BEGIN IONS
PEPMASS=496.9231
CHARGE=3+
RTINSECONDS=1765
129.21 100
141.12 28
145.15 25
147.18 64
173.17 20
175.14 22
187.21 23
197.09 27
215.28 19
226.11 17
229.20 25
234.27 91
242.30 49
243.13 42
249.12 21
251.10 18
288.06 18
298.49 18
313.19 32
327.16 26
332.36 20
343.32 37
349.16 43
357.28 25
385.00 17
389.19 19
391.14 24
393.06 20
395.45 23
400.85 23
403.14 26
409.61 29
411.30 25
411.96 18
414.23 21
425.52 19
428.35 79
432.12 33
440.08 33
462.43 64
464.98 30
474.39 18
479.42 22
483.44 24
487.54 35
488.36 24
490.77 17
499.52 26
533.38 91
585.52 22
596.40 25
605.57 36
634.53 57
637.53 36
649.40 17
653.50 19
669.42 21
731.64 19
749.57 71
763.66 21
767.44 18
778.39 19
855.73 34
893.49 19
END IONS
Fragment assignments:
mz,ion
147.18,y1 +K
234.27,y2 +S
349.16,y3 +D
462.43,y4 +L
533.38,y5 +A
634.53,y6 +T
749.57,y7 +D
893.49,y9 +GS
242.30,b2 +LK
357.28,b3 +D
596.40,b6 +APA
653.50,b7 +G
327.16,b7²⁺
129.21,y1-H2O
411.30,b4-NH3
428.35,b4 or b9²⁺
Sequences that fit:
#1 LKDAPAGSDTALDSK - 99%
Modified residues: none | Formula: C62H105N17O25 | Calculated monoisotopic mass: 1487.7468 Da | Cleavages seen: 11 of 14 | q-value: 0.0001 | Taxon: Deinococcus radiodurans

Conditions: Proteins were proteolysed with trypsin. The method of fragmentation was HCD. Fragments were measured at unit resolution, so match them within 0.5 m/z.